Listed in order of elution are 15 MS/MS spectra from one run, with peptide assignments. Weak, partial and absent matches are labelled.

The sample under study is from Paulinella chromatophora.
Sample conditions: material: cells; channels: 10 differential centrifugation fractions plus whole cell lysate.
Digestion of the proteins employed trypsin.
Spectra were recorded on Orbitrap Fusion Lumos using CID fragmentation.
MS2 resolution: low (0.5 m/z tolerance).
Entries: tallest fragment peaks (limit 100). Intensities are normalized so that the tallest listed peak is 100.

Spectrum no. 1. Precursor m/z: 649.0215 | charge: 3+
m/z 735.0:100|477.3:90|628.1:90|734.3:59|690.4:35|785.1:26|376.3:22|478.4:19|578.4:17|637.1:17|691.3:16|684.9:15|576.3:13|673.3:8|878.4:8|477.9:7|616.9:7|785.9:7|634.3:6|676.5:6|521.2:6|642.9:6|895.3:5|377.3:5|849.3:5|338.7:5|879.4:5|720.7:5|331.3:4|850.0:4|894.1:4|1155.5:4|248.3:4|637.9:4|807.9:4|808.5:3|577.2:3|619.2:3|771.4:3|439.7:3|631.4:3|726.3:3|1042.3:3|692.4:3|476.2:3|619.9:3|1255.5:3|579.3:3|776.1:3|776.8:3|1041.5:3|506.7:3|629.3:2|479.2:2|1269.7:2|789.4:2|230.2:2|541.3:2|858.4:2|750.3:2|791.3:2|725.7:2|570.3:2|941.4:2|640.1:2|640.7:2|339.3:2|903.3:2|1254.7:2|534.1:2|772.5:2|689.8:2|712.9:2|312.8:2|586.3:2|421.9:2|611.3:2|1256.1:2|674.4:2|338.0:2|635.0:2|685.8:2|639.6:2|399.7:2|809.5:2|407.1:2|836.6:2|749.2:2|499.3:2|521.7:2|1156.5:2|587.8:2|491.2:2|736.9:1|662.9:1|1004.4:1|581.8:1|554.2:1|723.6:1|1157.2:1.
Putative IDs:
  [TMT6plex]-TPASYEYNVNVTK[TMT6plex] selected as M+1 0.99
Annotation: 477.3 y2 | 628.1 b9^2+ | 734.3 b11^2+ | 690.4 y4 | 785.1 b12^2+ | 376.3 y1 | 578.4 b8^2+ | 691.3 y4 13C | 684.9 b10^2+ | 576.3 y3 | 878.4 b6 | 521.2 b7^2+ | 377.3 y1 13C | 879.4 b6 13C | 331.3 b1 | 1155.5 b8 | 577.2 y3 13C | 439.7 b6^2+ | 1041.5 b7 | 789.4 y5 | 1156.5 b8 13C

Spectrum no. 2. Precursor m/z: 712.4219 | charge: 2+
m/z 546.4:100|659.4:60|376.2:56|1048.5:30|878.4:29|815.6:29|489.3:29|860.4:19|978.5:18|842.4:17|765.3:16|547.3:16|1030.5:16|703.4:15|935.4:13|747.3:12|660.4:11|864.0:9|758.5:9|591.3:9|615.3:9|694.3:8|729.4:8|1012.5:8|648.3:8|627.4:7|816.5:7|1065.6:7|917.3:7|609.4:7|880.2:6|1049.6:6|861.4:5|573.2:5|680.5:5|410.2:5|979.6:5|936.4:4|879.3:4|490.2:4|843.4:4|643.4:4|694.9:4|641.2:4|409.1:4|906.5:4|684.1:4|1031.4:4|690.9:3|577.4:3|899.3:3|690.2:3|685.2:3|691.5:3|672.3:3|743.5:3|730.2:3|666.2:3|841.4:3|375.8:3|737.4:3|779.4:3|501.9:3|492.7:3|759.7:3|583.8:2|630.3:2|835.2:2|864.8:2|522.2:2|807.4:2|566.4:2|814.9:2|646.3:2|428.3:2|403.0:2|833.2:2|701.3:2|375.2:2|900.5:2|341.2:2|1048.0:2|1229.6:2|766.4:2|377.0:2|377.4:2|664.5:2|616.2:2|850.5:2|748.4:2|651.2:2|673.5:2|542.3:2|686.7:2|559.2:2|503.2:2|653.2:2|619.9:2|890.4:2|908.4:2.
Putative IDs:
  VASTSYGVLGIK[TMT6plex] 0.99
Annotation: 546.4 y3 | 659.4 y4 | 376.2 y1 | 1048.5 b11 | 878.4 b9 | 815.6 y6 | 489.3 y2 | 860.4 b9-18 | 978.5 y7 | 765.3 b8 | 547.3 y3 13C | 1030.5 b11-18 | 703.4 prec-18^2+ | 935.4 b10 | 747.3 b8-18 | 660.4 y4 13C | 758.5 y5 | 591.3 b6-18 | 648.3 b7-18 | 627.4 y10^2+ | 816.5 y6 13C | 1065.6 y8 | 609.4 b6 | 1049.6 b11 13C | 861.4 b9-18 13C | 979.6 y7 13C | 936.4 b10 13C | 879.3 b9 13C | 490.2 y2 13C | 1031.4 b11-18 13C | 666.2 b7 | 737.4 a8 | 759.7 y5 13C | 583.8 y9^2+ | 428.3 b5-18 | 766.4 b8 13C | 748.4 b8-18 13C

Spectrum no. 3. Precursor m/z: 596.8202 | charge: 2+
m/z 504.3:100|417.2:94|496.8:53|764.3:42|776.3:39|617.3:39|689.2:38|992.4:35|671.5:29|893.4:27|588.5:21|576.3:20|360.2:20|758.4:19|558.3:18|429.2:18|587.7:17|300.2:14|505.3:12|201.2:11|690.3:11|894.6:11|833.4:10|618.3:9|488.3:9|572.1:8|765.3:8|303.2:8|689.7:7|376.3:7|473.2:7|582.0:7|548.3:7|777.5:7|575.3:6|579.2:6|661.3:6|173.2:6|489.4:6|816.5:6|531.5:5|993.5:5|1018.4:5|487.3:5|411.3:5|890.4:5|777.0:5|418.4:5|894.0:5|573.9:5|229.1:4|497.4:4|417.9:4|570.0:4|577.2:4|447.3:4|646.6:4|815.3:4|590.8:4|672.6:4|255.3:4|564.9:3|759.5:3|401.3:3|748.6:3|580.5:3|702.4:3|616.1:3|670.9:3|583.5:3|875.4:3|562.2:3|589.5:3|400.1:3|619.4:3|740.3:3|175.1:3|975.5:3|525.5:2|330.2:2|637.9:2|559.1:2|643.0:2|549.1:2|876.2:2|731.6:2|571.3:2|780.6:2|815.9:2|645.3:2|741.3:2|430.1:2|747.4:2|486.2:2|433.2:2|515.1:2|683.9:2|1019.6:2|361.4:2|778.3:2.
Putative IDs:
  SIVEFLSGGQR 0.99
Annotation: 504.3 y5 | 417.2 y4 | 496.8 y9^2+ | 764.3 y7 | 776.3 b7 | 617.3 y6 | 689.2 b6 | 992.4 y9 | 893.4 y8 | 576.3 b5 | 360.2 y3 | 758.4 b7-18 | 558.3 b5-18 | 429.2 b4 | 587.7 prec-18^2+ | 300.2 b3 | 505.3 y5 13C | 201.2 b2 | 833.4 b8 | 618.3 y6 13C | 765.3 y7 13C | 303.2 y2 | 548.3 a5 | 173.2 a2 | 993.5 y9 13C | 1018.4 b10 | 890.4 b9 | 577.2 b5 13C | 815.3 b8-18 | 759.5 b7-18 13C | 401.3 a4 | 875.4 y8-18 | 400.1 y4-17 | 175.1 y1 | 975.5 y9-17 | 559.1 b5-18 13C | 430.1 b4 13C | 486.2 y5-18 | 1019.6 b10 13C | 361.4 y3 13C

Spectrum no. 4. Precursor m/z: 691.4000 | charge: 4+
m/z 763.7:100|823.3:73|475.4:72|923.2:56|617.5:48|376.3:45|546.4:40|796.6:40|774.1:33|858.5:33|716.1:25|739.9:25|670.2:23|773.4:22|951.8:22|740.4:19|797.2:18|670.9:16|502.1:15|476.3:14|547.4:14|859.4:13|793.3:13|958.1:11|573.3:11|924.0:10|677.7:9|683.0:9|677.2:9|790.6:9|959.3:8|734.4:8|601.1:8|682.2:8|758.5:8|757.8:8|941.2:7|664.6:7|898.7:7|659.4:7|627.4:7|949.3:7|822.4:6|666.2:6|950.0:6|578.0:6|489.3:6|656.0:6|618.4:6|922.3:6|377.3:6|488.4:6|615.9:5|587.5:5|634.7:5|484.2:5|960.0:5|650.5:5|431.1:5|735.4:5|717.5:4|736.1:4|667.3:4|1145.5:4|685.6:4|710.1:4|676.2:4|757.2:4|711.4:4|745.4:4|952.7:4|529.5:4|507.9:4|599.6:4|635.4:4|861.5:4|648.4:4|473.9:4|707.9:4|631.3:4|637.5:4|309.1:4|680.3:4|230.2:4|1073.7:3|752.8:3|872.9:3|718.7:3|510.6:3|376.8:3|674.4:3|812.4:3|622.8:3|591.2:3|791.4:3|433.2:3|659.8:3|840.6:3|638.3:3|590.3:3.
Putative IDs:
  [TMT6plex]-VTINK[TMT6plex]DTTTIVAEGN[Deamidated]EAAVK[TMT6plex] 0.85
Annotation: 823.3 b11^2+ | 475.4 y2 | 923.2 b13^2+ | 617.5 y4 | 376.3 y1 | 546.4 y3 | 858.5 b12^2+ | 773.4 b10^2+ | 951.8 b14^2+ | 476.3 y2 13C | 547.4 y3 13C | 618.4 y4 13C | 861.5 y6

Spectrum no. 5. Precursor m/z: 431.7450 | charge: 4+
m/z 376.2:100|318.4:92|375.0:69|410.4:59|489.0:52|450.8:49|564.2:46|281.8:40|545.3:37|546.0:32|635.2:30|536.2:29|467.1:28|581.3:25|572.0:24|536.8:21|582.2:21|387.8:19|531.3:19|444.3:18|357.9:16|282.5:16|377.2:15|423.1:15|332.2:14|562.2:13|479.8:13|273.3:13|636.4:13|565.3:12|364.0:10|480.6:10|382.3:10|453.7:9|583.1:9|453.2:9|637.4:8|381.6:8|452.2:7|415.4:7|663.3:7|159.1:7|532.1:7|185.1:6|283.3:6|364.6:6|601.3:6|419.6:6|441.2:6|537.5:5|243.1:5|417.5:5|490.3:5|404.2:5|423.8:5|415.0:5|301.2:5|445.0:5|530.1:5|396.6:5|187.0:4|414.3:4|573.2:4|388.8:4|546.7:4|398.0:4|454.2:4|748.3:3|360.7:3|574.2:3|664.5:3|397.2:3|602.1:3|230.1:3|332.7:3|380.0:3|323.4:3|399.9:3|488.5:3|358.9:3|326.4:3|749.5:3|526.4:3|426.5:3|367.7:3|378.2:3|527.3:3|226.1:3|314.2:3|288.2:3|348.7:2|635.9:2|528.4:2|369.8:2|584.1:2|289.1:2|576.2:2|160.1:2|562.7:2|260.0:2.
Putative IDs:
  HSPELAIALETWK[TMT6plex] 0.99
Annotation: 376.2 y1 | 318.4 b6^2+ | 375.0 b7^2+ | 410.4 b8^2+ | 489.0 y6^2+ | 564.2 b5 | 281.8 y2^2+ | 545.3 y7^2+ | 635.2 b6 | 536.2 a5 or y7-18^2+ | 467.1 b9^2+ | 531.3 b10^2+ | 377.2 y1 13C | 332.2 y3^2+ | 562.2 y2 | 565.3 b5 13C | 663.3 y3 | 159.1 immonium W | 748.3 b7 | 664.5 y3 13C

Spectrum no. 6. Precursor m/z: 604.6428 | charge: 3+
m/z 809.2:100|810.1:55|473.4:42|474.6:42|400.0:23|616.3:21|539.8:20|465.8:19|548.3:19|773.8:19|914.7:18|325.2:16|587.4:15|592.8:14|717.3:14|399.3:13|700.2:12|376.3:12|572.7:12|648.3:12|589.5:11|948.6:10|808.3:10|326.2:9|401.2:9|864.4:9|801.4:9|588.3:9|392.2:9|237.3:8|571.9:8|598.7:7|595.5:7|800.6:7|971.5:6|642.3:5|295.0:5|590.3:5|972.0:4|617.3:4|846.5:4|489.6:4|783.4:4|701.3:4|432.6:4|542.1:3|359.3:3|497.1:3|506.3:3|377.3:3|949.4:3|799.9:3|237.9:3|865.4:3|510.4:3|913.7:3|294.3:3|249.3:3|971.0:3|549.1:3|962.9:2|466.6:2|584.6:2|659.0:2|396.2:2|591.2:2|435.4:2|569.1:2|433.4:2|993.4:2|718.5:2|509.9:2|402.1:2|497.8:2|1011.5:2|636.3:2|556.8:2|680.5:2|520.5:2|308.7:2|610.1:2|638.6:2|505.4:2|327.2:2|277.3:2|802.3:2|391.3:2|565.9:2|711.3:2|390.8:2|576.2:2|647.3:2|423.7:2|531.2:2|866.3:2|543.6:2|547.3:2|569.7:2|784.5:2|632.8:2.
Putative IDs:
  [TMT6plex]-GN[Deamidated]AGGLTFFTPSQER 0.95
Annotation: 473.4 b3 | 616.3 y5 | 465.8 b8-18^2+ | 587.4 b5 | 717.3 y6 | 700.2 b6 or y6-17 | 948.6 b8 | 864.4 y7 | 801.4 b7 | 392.2 b7-18^2+ | 237.3 b3^2+ | 617.3 y5 13C | 506.3 y8^2+ | 949.4 b8 13C | 865.4 y7 13C | 718.5 y6 13C | 1011.5 y8 | 556.8 y9^2+ | 802.3 b7 13C

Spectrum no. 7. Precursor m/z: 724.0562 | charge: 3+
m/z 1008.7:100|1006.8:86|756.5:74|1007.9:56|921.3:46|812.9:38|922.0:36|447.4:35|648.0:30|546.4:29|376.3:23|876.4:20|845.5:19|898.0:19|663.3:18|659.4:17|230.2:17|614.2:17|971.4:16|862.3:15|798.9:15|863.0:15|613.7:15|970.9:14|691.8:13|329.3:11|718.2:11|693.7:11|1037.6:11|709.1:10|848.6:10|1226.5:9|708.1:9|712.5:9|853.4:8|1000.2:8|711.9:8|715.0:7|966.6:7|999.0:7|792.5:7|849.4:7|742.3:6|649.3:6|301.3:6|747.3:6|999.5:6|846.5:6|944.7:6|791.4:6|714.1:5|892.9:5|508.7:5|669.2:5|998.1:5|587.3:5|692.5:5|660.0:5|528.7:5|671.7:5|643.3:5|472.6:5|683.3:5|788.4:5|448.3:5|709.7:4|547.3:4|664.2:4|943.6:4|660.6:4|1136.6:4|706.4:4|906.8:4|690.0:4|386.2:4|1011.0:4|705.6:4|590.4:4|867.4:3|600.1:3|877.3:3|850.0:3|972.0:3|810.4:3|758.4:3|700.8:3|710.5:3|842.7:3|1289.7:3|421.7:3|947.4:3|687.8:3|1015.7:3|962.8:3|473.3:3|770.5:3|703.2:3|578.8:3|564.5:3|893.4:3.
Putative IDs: no reliable match

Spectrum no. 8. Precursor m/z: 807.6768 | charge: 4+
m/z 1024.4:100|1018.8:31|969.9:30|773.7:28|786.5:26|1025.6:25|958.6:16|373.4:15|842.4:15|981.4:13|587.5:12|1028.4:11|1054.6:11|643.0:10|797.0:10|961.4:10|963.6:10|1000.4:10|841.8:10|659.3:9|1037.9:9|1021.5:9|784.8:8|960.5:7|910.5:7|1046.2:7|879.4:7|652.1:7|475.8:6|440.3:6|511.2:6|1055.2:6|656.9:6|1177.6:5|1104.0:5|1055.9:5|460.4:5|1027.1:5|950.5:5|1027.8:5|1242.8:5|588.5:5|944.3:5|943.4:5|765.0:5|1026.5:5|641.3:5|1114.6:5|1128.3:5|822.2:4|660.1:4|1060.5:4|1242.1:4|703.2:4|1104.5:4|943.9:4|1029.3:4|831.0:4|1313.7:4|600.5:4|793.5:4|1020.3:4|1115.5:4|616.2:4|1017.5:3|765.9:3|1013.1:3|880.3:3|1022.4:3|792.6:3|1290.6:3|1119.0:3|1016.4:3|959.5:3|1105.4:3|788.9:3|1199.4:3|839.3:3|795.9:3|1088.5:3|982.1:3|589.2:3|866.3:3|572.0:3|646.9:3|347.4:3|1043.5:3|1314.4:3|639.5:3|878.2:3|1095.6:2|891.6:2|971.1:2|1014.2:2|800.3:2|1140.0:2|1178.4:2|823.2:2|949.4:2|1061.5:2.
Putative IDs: no confident match

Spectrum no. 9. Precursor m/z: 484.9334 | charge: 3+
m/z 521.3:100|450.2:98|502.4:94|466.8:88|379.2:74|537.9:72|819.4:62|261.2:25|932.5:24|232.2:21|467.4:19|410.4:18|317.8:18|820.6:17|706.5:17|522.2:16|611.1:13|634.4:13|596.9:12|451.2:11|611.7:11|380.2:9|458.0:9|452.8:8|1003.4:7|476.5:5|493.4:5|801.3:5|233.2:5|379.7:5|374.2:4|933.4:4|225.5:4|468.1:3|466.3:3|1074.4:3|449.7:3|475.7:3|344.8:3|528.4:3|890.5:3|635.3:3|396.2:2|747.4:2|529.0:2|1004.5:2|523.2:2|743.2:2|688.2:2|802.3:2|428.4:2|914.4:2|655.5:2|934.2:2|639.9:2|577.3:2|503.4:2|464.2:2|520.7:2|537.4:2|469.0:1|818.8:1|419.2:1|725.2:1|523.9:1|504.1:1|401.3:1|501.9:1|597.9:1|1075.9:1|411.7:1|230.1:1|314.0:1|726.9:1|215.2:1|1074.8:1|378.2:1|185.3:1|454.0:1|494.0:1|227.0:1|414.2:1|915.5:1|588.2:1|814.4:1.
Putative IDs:
  FLSQTELIAAFGR 0.99
Annotation: 521.3 y5 | 450.2 y4 | 502.4 b9^2+ | 466.8 b8^2+ | 379.2 y3 | 537.9 b10^2+ | 819.4 b7 | 261.2 b2 or y5^2+ | 932.5 b8 | 232.2 y2 | 410.4 b7^2+ | 317.8 y6^2+ | 706.5 b6 | 522.2 y5 13C | 611.1 b11^2+ | 634.4 y6 | 596.9 y11^2+ | 451.2 y4 13C | 458.0 b8-18^2+ | 1003.4 b9 | 493.4 b9-18^2+ | 374.2 y7^2+ | 933.4 b8 13C | 344.8 b6-18^2+ | 635.3 y6 13C | 747.4 y7 | 529.0 b10-18^2+ | 1004.5 b9 13C

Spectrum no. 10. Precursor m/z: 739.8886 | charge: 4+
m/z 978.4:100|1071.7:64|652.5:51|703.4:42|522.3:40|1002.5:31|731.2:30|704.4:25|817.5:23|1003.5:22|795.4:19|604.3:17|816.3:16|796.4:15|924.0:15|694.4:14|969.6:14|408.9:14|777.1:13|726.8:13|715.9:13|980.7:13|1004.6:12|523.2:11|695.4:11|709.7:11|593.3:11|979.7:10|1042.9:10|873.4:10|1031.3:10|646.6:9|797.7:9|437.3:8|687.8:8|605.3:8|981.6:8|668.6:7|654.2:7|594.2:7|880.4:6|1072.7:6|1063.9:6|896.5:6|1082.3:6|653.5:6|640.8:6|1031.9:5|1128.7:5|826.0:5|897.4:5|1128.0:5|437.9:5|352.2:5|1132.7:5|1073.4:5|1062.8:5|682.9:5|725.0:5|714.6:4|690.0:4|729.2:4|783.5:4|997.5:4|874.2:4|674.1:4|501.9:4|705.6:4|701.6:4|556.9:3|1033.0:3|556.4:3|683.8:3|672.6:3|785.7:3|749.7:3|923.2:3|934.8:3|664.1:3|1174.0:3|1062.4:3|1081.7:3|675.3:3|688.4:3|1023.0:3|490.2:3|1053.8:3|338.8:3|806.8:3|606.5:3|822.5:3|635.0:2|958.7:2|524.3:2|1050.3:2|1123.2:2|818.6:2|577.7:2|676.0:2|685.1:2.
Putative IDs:
  [TMT6plex]-IFNVLGEPVDEQGPVNTTTTAPIHR, carrying a sodium ion in place of a proton (+21.982 Da) at an undetermined site 0.90
Annotation: 978.4 y18^2+ | 652.5 y18^3+ | 703.4 b4 | 522.3 y4 | 1002.5 b7 | 704.4 b4 13C | 1003.5 b7 13C | 795.4 y7 | 604.3 b3 | 816.3 b13-18^2+ or b5 | 924.0 b15^2+ | 694.4 y6 | 408.9 b5^2+ | 980.7 b16^2+ | 523.2 y4 13C | 593.3 y5 | 1042.9 y19^2+ | 873.4 b6 | 1031.3 b17^2+ | 605.3 b3 13C | 896.5 y8 | 997.5 y9 | 874.2 b6 13C | 490.2 b2

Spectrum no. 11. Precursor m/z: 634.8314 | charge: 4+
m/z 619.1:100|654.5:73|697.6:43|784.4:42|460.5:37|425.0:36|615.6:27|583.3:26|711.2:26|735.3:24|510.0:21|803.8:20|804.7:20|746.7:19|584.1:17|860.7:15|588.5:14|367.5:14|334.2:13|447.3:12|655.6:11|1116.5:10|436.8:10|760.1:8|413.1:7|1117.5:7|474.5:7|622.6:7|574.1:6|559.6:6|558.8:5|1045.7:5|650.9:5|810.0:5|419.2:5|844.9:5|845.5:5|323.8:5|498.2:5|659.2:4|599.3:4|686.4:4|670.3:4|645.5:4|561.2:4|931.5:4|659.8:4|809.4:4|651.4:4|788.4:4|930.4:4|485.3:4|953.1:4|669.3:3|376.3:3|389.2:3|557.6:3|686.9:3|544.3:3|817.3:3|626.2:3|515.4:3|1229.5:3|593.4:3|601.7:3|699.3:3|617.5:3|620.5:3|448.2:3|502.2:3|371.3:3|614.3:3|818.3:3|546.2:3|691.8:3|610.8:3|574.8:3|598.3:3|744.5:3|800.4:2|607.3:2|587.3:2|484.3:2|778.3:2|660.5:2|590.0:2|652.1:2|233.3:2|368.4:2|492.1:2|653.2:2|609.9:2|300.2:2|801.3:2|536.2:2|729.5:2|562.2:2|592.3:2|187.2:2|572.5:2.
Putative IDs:
  GEFINAGQIDALAAM[Oxidation]VADSNK[TMT6plex]R 0.99
Annotation: 619.1 y9^2+ | 654.5 y10^2+ | 697.6 y18^3+ | 784.4 y20^3+ | 460.5 y6^2+ | 425.0 y5^2+ | 615.6 b12^2+ | 583.3 y8^2+ | 711.2 y11^2+ | 735.3 y19^3+ | 510.0 y7^2+ | 803.8 y13^2+ | 746.7 y12^2+ | 860.7 y14^2+ | 367.5 y4^2+ | 334.2 b3 | 447.3 b4 | 1116.5 b11 | 760.1 b15^2+ | 1117.5 b11 13C | 561.2 b5 | 930.4 b9 | 953.1 y16^2+ | 817.3 b8 | 448.2 b4 13C | 614.3 b6-18 | 562.2 b5 13C | 187.2 b2

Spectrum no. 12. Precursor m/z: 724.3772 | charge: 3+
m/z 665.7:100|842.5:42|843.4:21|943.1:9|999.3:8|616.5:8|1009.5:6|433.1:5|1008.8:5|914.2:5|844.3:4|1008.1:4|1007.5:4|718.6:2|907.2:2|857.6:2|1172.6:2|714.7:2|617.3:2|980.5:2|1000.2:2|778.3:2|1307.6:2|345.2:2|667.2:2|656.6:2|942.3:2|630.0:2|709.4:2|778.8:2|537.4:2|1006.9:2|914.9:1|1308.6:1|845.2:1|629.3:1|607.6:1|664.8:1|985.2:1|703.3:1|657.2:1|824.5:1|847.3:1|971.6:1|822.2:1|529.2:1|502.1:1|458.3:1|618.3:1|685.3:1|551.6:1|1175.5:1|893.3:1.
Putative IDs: unknown

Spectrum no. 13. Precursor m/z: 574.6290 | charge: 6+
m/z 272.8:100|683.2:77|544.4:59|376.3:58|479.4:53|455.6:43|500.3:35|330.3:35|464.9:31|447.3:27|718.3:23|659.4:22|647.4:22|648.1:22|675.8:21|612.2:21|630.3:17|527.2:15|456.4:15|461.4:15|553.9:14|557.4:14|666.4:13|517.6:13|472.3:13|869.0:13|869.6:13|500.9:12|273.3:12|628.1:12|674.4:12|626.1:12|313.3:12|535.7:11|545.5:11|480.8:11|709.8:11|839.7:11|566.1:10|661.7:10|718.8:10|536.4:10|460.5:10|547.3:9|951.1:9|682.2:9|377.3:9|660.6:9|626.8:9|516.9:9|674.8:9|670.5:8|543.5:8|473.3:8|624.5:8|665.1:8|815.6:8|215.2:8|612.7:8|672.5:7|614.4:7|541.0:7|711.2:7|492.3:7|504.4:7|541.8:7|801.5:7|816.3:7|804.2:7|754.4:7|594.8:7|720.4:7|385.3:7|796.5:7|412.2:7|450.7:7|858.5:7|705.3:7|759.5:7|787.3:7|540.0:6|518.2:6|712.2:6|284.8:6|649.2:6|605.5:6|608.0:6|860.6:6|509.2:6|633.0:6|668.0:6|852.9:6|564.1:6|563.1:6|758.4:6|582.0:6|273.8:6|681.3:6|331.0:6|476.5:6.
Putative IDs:
  NK[TMT6plex]PFNEGYNAANGEYVDM[Oxidation]LAAGIVDPAK[TMT6plex] 0.99
Annotation: 272.8 y3^2+ | 683.2 b10^2+ | 544.4 y3 | 376.3 y1 | 500.3 y8^2+ | 330.3 y4^2+ | 464.9 y7^2+ | 447.3 y2 | 718.3 b11^2+ | 659.4 y4 | 647.4 b9^2+ | 472.3 b2 | 545.5 y3 13C | 377.3 y1 13C | 660.6 y4 13C

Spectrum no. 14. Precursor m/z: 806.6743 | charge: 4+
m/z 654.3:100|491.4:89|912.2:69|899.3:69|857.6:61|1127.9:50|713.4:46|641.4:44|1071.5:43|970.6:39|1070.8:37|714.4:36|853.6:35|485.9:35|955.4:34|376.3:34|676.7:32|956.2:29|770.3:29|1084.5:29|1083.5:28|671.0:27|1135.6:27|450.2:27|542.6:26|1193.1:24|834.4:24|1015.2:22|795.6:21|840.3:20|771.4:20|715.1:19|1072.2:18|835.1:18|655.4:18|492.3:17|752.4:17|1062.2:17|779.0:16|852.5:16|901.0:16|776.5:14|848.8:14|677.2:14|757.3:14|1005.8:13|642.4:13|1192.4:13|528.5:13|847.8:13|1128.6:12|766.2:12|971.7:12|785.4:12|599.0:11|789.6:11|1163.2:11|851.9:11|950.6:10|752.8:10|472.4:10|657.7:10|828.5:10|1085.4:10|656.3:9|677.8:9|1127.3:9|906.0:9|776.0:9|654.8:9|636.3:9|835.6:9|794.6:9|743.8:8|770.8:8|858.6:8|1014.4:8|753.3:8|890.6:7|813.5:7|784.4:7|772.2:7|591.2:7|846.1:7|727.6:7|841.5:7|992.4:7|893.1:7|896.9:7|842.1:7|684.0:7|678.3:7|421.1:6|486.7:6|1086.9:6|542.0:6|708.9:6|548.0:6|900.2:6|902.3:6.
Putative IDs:
  [TMT6plex]-VQALEEANN[Deamidated]DLENK[TMT6plex]IQDWYDK[TMT6plex] 0.70
  [TMT6plex]-VQALEEAN[Deamidated]NDLENK[TMT6plex]IQDWYDK[TMT6plex] 0.20
Annotation (top candidate): 654.3 y3 | 491.4 y2 | 899.3 y10^2+ or b6 | 1127.9 y14^2+ | 641.4 b4 | 1071.5 b15^2+ | 970.6 b7 | 1070.8 y13^2+ | 955.4 y5 | 376.3 y1 | 1084.5 b8 | 1083.5 y6 | 840.3 y4 | 492.3 y2 13C | 752.4 b5-18 or y14^3+ | 779.0 b12^2+ | 642.4 b4 13C | 528.5 b3 | 971.7 b7 13C | 1163.2 y15^2+ | 657.7 b10^2+ | 1085.4 b8 13C | 636.3 y3-18 | 1014.4 b14^2+ | 841.5 y4 13C

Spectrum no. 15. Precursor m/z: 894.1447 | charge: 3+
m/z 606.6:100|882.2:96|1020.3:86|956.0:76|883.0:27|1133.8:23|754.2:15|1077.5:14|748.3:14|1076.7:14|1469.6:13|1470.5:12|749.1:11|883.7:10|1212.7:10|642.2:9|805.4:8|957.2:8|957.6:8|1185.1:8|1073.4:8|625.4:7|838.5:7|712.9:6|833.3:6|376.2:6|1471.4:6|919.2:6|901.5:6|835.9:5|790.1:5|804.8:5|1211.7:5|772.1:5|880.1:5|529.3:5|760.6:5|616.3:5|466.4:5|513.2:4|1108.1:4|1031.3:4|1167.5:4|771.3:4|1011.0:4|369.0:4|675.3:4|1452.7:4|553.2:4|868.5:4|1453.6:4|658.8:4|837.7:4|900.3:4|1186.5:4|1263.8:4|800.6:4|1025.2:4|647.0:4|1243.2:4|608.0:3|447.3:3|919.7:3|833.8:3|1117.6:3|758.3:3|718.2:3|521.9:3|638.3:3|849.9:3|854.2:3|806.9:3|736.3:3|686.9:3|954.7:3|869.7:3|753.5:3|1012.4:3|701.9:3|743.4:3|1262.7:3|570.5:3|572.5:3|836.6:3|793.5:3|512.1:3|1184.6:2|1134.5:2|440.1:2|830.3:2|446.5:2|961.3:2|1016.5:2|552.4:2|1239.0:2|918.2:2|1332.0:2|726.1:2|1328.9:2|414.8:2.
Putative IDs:
  LAETNLEFPGLANVPPHLEFDK[TMT6plex] 0.99
Annotation: 606.6 y8^2+ | 882.2 y14^2+ | 1020.3 y16^2+ | 956.0 y15^2+ | 1133.8 y18^2+ | 754.2 b7-17 | 748.3 y11^2+ | 1076.7 y17^2+ | 1469.6 b14 | 1470.5 b14 13C | 642.2 b6 | 805.4 y12^2+ | 957.6 b18^2+ | 376.2 y1 | 1211.7 y8 | 529.3 b5 | 771.3 b7 | 638.3 y3